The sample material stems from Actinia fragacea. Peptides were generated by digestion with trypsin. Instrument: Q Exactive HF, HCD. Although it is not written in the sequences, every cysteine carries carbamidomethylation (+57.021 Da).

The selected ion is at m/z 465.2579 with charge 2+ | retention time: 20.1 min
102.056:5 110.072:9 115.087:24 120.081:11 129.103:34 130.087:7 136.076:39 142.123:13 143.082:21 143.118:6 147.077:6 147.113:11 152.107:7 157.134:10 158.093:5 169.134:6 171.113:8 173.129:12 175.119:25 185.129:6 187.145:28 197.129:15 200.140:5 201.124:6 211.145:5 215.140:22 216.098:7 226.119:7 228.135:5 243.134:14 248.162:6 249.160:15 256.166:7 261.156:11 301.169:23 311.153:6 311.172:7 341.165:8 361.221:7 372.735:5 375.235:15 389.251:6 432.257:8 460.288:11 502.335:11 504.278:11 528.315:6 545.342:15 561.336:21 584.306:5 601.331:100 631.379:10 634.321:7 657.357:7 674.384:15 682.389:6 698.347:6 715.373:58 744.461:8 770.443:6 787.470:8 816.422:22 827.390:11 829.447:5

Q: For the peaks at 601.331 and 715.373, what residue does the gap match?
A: Delta = 114.042; match: asparagine (N) (residue mass 114.043).

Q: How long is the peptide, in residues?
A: Peptide length = 8 residues.

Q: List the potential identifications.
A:
1) LTNPESIR (prob. 99%)

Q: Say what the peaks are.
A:
601.331 y5
715.373 y6
187.145 a2
175.119 y1
301.169 y5++
215.140 b2
816.422 y7
197.129 b2-H2O
375.235 y3
173.129 SI-CO internal
504.278 y4
311.172 b3-H2O
216.098 TN internal
698.347 y6-NH3
201.124 SI internal
158.093 y1-NH3
102.056 imm. E
584.306 y5-NH3